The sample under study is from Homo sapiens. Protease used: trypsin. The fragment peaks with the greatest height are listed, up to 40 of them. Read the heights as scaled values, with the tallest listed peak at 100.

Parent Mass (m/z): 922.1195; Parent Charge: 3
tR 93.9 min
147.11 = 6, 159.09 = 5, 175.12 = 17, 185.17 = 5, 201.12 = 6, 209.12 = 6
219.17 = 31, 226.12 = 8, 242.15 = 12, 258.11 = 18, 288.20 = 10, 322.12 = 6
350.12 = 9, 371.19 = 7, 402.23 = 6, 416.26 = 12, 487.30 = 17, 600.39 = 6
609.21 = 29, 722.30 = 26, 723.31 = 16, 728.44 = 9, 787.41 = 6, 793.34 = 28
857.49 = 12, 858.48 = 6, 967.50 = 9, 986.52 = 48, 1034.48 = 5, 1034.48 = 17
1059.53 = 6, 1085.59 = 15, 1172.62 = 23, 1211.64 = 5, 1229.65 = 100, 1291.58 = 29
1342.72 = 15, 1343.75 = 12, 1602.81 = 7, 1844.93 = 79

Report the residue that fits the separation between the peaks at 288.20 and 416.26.
The residue matching the gap of 128.06 is glutamine (Q), residue mass 128.06.

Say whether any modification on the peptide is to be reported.
Yes, list an acetaldehyde adduct on the N-terminus and carbamidomethylation on C2.

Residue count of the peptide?
The peptide has 23 residues.

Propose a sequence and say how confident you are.
(+26.02)-YC(+57.02)MQLAQIQEMIGSVEEQLAQLR
Estimated confidence: 90%

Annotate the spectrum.
ion	m/z
y1	175.12
internal QL	242.15
internal QE	258.11
y2	288.20
a2	322.12
b2	350.12
internal IQE	371.19
y3	416.26
y4	487.30
y5	600.39
b4	609.21
b5	722.30
y6	728.44
b6	793.34
y7	857.49
y8	986.52
b8	1034.48
y9	1085.59
y10	1172.62
y11-18	1211.64
y11	1229.65
b10	1291.58
y12	1342.72
y14	1602.81

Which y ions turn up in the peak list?
y1, y2, y3, y4, y5, y6, y7, y8, y9, y10, y11, y12 and y14.

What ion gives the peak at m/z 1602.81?
The peak at m/z 1602.81 comes from y14, that is, the last 14 residues (EMIGSVEEQLAQLR), charge 1+.

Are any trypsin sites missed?
None present.